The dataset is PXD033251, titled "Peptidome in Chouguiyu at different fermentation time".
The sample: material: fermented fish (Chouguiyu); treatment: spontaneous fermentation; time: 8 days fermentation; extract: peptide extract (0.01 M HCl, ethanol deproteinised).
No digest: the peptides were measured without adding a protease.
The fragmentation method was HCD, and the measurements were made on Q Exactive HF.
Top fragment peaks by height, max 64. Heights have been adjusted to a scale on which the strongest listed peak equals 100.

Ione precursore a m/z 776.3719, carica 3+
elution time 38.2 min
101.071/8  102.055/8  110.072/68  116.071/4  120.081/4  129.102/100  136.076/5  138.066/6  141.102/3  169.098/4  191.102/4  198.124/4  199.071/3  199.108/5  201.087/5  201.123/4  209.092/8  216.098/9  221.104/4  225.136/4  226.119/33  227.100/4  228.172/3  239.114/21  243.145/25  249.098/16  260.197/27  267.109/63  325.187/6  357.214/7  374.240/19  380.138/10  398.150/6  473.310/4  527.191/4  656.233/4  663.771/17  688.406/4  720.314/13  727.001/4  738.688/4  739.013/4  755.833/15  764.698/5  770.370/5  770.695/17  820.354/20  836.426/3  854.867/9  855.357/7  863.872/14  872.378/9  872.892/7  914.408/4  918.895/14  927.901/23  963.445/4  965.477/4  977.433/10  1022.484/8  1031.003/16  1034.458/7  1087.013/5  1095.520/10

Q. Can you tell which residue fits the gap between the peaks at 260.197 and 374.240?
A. Peak-to-peak difference 114.043; matches asparagine (N), residue mass 114.043.

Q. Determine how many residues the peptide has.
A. Residue count: 20.

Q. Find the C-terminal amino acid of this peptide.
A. Leucine or isoleucine (L/I)

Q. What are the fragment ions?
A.
| m/z | ion |
|---|---|
| 260.197 | y2 |
| 374.240 | y3 |
| 473.310 | y4 |
| 688.406 | y6 |
| 965.477 | y17^2 |
| 1031.003 | y18^2 |
| 1095.520 | y19^2 |
| 267.109 | b2 |
| 398.150 | b3 |
| 527.191 | b4 |
| 656.233 | b5 |
| 663.771 | b11^2 |
| 720.314 | b12^2 |
| 755.833 | b13^2 |
| 820.354 | b14^2 |
| 863.872 | b15^2 |
| 927.901 | b16^2 |
| 977.433 | b17^2 |
| 1034.458 | b18^2 |
| 357.214 | y3-NH3 |
| 1022.484 | y18-NH3^2 |
| 1087.013 | y19-NH3^2 |
| 249.098 | b2-H2O |
| 380.138 | b3-H2O |
| 854.867 | b15-H2O^2 |
| 855.357 | b15-NH3^2 |
| 918.895 | b16-H2O^2 |
| 239.114 | a2 |
| 770.370 | precursor-H2O^3 |
| 770.695 | precursor-NH3^3 |
| 201.087 | internal-EA |
| 216.098 | internal-SQ |
| 243.145 | internal-NK |
| 101.071 | immonium Q |
| 102.055 | immonium E |
| 110.072 | immonium H |

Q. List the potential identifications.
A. HEMEEAQERADIAESQVNKL (almost certain, 99%)

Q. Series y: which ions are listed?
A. y2, y3, y4, y6, y17, y18 and y19.

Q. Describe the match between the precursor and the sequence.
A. We calculate m/z 776.3693, so the error is +3.4 ppm.

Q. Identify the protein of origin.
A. Fast skeletal muscle myosin heavy chain isoform 2 (G0YU49), residues 1904 to 1923 (not unique: other genes encoding it, 3).